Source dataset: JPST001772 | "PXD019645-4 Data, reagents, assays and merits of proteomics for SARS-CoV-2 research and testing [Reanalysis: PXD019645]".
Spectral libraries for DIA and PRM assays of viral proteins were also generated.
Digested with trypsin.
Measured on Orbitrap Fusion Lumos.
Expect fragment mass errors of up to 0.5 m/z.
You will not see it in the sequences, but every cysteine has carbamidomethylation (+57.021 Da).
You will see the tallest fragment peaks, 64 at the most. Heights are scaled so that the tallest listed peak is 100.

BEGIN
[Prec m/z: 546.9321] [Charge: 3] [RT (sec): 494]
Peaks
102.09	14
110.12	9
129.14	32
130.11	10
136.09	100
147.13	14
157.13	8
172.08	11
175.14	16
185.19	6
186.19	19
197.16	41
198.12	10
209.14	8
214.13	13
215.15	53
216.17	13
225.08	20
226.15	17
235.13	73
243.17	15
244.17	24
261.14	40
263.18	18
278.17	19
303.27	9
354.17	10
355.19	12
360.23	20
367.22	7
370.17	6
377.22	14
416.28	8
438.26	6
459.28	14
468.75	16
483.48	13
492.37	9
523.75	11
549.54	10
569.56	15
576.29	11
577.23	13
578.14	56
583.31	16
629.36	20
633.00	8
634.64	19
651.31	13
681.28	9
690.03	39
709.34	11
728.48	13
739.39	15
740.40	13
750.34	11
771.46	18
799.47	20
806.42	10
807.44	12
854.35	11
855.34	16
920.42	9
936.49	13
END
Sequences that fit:
1) EIELGNEDYCIKR (confidence 99%)
Modified residues: only the fixed ones | Error: +1.6 ppm | Bond coverage: 11 of 12 | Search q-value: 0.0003 | Measured neutral mass: 1637.774 Da | Residues the ladder does not order: E1-I2
Interpreted peaks: a1 = 102.09; immonium Y = 136.09; y1-H2O = 157.13; y1 = 175.14; a2 = 215.15; b2-H2O = 225.08; b2 = 243.17; y2 = 303.27; b3-H2O = 354.17; y5++ = 370.17; y3 = 416.28; y7++ = 492.37; y8++ = 549.54; y4 = 576.29; y9++ = 578.14; y10++ = 634.64; y11-H2O++ = 690.03; y5 = 739.39; y6 = 854.35